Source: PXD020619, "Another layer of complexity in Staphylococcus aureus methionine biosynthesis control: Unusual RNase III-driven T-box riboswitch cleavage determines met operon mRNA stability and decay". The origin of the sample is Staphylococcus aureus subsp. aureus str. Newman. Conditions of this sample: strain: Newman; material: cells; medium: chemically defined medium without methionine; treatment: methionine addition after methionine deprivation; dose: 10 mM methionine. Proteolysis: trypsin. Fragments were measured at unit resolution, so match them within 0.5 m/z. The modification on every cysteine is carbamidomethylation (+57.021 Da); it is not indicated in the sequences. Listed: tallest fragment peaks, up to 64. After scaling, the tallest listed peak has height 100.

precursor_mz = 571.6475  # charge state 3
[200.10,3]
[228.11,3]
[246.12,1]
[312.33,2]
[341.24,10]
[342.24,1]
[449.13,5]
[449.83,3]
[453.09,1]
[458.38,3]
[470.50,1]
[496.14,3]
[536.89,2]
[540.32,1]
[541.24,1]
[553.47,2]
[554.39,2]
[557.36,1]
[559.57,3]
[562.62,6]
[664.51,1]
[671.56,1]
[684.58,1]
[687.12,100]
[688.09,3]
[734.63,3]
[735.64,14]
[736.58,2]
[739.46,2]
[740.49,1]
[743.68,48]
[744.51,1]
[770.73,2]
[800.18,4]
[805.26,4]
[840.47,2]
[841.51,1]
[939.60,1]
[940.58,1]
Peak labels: 687.12 is y13^2 | 458.38 is y13^3 | 743.68 is y14^2 | 341.24 is b3 | 228.11 is b4^2 | 449.83 is b9^2 | 735.64 is b14^2
Top candidate: IINNPDGSSKVSRTPK
Confidence: highly likely, 90%
Mods: none | Calculated monoisotopic mass: 1711.9217 Da | Precursor error: -0.6 ppm | Explained intensity: 73% | Cleavages seen: 5 of 15 | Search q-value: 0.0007 | Observed mass: 1711.921 Da | Order taken from the database: P5-S9, K10-T14, P15-K16